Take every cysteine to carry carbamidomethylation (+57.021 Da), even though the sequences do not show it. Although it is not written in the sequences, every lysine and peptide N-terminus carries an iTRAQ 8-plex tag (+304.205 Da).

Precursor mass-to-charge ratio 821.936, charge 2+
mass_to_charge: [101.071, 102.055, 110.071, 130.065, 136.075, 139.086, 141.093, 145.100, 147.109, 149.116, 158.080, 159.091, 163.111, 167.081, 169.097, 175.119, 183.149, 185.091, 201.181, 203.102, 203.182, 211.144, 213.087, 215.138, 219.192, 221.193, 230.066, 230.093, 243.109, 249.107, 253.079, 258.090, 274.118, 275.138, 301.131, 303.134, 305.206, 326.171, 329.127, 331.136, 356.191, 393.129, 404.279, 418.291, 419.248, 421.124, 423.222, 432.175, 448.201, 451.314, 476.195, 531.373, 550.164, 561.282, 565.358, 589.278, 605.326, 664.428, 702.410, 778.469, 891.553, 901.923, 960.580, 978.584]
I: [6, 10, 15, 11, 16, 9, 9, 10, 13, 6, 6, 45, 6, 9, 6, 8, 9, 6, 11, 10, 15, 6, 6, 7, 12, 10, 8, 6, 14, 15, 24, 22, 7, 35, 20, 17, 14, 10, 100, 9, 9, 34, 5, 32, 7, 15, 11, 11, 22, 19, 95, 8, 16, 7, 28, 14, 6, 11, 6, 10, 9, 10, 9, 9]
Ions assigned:
  249.11 y2 +TE
  418.29 b1 +L
  565.36 b2 +F
  664.43 b3 +V
  778.47 b5 +GG
  891.55 b6 +L
  978.58 b7 +S
  960.58 b7-H2O
  102.06 E immonium
  159.09 W immonium
Call: LFVGGLSWETTE [confident, 99%]
Calculated monoisotopic mass: 1641.8557 Da
Intensity explained: 18%
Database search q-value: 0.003
Neutral mass: 1641.857 Da
Specificity: one end was not made by the enzyme

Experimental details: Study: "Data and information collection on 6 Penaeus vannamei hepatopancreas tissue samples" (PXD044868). The biological source of the sample is Penaeus vannamei. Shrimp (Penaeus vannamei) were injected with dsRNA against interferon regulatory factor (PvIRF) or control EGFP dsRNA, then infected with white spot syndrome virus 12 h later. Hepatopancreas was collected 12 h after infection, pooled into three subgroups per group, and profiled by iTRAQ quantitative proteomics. Recorded for this sample: material: hepatopancreas; treatment: white spot syndrome virus infection; time: 12 h post infection. Digested with trypsin. What were the spectra measured on? Q Exactive HF.